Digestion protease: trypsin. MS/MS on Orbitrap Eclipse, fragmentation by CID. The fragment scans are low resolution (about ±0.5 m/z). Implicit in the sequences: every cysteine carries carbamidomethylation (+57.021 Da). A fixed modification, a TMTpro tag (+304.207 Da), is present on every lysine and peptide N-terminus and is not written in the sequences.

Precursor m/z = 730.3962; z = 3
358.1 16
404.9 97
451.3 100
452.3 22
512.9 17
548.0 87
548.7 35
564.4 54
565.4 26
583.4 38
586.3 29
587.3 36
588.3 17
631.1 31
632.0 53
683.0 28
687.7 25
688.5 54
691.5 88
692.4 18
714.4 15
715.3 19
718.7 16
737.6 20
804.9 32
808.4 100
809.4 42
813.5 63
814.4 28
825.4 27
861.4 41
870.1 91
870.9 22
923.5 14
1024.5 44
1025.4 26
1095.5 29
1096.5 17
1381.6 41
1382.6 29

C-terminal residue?
That is lysine (K).

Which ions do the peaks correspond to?
451.3 is y1 +K, 564.4 is y2 +L, 808.4 is y4 +PF, 404.9 is y4^2, 923.5 is y5 +D, 548.0 is y7^2 +GN, 583.4 is y8^2 +A, 683.0 is y10^2 +AQ, 825.4 is b4, 1024.5 is b6 +AQ, 512.9 is b6^2, 1095.5 is b7 +A, 548.7 is b7^2, 1381.6 is b10 +GND, 691.5 is b10^2, 813.5 is b12^2 +PF, 870.1 is b13^2 +L, 452.3 is y1 iso1, 565.4 is y2 iso1, 809.4 is y4 iso1, 1025.4 is b6 iso1, 1096.5 is b7 iso1, 1382.6 is b10 iso1

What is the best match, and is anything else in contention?
  EYVEAQAGNDPFLK: very high, 99%

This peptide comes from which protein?
Guanine nucleotide-binding protein G(I)/G(S)/G(O) subunit gamma-T2 (GNGT2, O14610), residues 38 to 51.

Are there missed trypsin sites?
No, none.

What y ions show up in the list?
y1, y2, y4, y5, y7, y8 and y10.

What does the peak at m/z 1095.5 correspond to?
You are looking at b7 at m/z 1095.5, which corresponds to the first 7 residues (EYVEAQA), charge 1+.